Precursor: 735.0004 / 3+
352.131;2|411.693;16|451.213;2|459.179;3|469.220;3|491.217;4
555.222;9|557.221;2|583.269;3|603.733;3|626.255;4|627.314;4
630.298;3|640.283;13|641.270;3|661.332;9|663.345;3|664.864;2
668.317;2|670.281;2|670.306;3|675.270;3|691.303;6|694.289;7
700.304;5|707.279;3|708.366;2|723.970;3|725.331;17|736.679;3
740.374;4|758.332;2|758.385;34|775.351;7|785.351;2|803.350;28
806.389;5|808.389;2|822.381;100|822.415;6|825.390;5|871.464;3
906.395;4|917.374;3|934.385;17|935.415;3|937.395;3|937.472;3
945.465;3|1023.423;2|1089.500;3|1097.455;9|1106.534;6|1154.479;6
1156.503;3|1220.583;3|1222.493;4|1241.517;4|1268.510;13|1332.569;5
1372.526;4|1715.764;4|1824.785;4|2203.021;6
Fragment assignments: 555.222 [y4], 668.317 [y5], 725.331 [y6], 822.381 [y7], 411.693 [y7 2+], 1106.534 [y10], 469.220 [b4], 583.269 [b5], 640.283 [b6], 803.350 [b7], 934.385 [b8], 1097.455 [b9], 1154.479 [b10], 1268.510 [b11], 691.303 [b12 2+], 661.332 [y6-CH4SO], 758.385 [y7-CH4SO], 871.464 [y8-CH4SO], 1089.500 [y10-NH3], 451.213 [b4-H2O], 785.351 [b7-H2O], 917.374 [b8-NH3], 459.179 [b8-NH3 2+], 626.255 [b11-NH3 2+], 775.351 [a7], 906.395 [a8], 352.131 [int GYM]
Rank 1: MHSINGYMYGNLPGLTM(ox)C(cam)K 0.99
Formula: C94H147N25O28S4
Intensity explained: 71%
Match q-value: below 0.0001
Neutral mass: 2201.979 Da
Residues whose order the peaks leave open: M1-I4, T16-K19

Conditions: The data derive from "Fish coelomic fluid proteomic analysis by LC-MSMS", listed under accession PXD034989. Protease for the digest: trypsin. Data were collected on timsTOF Pro.